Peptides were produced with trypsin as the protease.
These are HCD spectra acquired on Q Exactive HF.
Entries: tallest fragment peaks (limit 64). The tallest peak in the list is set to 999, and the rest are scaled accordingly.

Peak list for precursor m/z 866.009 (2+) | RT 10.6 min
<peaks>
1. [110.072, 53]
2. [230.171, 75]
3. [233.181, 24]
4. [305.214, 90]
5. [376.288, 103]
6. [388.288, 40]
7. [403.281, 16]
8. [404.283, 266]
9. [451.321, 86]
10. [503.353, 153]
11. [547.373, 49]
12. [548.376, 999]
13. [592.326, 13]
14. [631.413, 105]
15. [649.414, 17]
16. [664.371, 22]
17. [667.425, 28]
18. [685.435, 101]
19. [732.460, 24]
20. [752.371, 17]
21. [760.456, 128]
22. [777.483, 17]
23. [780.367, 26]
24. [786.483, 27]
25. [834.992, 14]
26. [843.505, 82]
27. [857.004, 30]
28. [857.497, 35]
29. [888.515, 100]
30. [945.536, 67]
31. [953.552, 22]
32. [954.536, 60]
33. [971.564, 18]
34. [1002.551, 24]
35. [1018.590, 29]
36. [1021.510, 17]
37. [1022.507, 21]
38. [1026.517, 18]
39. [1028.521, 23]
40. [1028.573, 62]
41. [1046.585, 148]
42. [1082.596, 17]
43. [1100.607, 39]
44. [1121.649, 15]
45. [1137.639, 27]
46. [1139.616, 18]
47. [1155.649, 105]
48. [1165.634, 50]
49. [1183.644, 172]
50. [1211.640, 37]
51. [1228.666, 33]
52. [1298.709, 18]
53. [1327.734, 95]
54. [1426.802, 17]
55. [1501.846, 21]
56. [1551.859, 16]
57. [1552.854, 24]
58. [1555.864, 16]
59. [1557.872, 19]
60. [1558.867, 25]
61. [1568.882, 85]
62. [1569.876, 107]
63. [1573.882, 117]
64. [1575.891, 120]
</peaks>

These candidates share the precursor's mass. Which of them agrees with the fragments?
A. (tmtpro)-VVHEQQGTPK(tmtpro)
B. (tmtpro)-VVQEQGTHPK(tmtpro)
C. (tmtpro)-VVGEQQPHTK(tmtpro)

B

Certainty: confident
Labelled peaks:
* 110.072 = immonium H
* 305.214 = tag ion
* 376.288 = a1
* 404.283 = b1
* 451.321 = y1
* 503.353 = b2
* 548.376 = y2
* 592.326 = b8²⁺
* 631.413 = b3
* 664.371 = y9²⁺
* 667.425 = y3-H2O
* 685.435 = y3
* 732.460 = a4
* 760.456 = b4
* 786.483 = y4
* 843.505 = y5
* 857.004 = p-H2O²⁺
* 857.497 = p-NH3²⁺
* 888.515 = b5
* 945.536 = b6
* 953.552 = y6-H2O
* 954.536 = y6-NH3
* 971.564 = y6
* 1018.590 = a7
* 1028.573 = b7-H2O
* 1046.585 = b7
* 1082.596 = y7-H2O
* 1100.607 = y7
* 1155.649 = a8
* 1165.634 = b8-H2O
* 1183.644 = b8
* 1211.640 = y8-NH3
* 1228.666 = y8
* 1327.734 = y9